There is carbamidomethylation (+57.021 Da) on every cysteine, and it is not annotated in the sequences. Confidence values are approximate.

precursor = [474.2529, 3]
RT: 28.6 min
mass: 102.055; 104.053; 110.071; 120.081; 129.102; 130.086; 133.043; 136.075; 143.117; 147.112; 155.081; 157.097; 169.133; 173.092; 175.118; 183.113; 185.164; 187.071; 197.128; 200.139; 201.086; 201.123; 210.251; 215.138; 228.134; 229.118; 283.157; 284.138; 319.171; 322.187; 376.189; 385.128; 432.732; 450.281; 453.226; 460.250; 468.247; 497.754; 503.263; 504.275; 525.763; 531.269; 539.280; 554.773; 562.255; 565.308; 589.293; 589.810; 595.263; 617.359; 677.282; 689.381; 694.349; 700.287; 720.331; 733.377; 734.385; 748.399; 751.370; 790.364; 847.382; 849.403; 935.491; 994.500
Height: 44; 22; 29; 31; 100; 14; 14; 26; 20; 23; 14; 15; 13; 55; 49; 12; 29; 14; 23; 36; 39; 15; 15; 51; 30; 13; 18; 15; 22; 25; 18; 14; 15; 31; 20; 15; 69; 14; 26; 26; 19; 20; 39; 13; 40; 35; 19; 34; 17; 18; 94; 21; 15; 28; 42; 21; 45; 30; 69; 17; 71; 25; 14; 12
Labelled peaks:
102.055 → a1
120.081 → imm F
175.118 → y1
215.138 → a2
283.157 → y4++
322.187 → y2
376.189 → y6++
432.732 → y7++
450.281 → y3
468.247 → y8++
525.763 → y9++
539.280 → b5-H2O
565.308 → y4
589.810 → y10++
694.349 → y5
751.370 → y6
935.491 → y8
Sequences that fit:
1. EIKDALGEDKFR (confidence 0.99)
Modifications: none | Precursor mass error: +0.8 ppm | Bonds covered: 10 of 11 | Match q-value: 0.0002 | Observed mass: 1419.737 Da | Stretches of unproven order: E1-I2

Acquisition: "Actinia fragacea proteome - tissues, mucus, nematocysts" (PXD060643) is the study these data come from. The specimen is from Actinia fragacea. The enzyme used for digestion was trypsin. The experiment used Q Exactive HF as its mass spectrometer.